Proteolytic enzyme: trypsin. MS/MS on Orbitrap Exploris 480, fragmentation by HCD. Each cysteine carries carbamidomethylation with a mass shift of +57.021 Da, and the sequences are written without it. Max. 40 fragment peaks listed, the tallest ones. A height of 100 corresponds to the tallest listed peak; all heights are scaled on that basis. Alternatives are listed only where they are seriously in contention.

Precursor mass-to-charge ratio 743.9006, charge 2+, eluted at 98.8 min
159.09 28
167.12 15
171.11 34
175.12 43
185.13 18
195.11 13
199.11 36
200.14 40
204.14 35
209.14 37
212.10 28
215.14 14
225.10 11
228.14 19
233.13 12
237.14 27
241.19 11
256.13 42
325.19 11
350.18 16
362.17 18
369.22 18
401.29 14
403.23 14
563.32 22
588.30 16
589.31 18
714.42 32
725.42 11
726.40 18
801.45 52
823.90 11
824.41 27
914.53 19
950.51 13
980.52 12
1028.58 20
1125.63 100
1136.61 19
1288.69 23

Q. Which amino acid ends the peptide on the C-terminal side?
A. That is arginine (R).

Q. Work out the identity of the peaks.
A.
a2 171.11
y1 175.12
b2 199.11
internal NI-CO 200.14
internal PN 212.10
internal NI 228.14
internal PNI 325.19
b3 362.17
y3 401.29
y10 2+ 563.32
y6 714.42
y7 801.45
y8 914.53
y9 1028.58
y10 1125.63
y11 1288.69

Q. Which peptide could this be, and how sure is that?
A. TPYPNISPTDLLR, 99%

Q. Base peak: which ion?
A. m/z 1125.63 is labelled y10, which refers to the last 10 residues (PNISPTDLLR), charge 1+.

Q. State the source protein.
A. Hemolin (A0A8R2C6P4), residues 1109 to 1121 (other genes whose proteins hold it: 4).

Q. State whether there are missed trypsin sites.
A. None were missed.